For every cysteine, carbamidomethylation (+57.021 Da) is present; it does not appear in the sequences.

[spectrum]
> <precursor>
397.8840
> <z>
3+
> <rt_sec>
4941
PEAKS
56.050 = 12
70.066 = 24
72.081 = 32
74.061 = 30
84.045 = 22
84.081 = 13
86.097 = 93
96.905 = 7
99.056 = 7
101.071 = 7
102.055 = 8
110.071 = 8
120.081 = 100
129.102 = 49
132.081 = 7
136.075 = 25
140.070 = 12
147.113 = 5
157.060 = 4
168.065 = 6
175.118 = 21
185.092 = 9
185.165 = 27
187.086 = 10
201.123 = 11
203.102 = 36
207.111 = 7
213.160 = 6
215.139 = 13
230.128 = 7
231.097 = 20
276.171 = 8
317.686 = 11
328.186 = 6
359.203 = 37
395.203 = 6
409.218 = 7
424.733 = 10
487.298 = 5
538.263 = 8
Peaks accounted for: 175.118 is y1+ | 359.203 is y3+ | 487.298 is y4+ | 317.686 is y5++ | 424.733 is y7++ | 231.097 is b2+ | 74.061 is a1+ | 203.102 is a2+ | 185.092 is internal PS | 185.165 is internal IV-CO | 213.160 is internal IV | 276.171 is internal FK | 328.186 is internal IVD | 70.066 is imm. P | 72.081 is imm. V | 84.045 is imm. E-H2O | 84.081 is imm. K-NH3 | 86.097 is imm. L/I | 102.055 is imm. E | 120.081 is imm. F
Shortlist: {"TEIVDFKPSR": "99%"}
Modified residues: none | Molecular formula: C53H86N14O17 | Matched intensity: 70%

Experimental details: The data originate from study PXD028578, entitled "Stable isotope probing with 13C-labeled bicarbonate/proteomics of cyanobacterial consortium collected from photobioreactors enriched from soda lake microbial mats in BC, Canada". Organism: Phormidium sp. OSCR. Recorded for this sample: material: cell pellet; treatment: 13C-bicarbonate (2% 13C); setting: stirred photobioreactor, 16:8 h light:dark. The proteins had been digested by trypsin. Fragmentation: HCD; instrument: Q Exactive.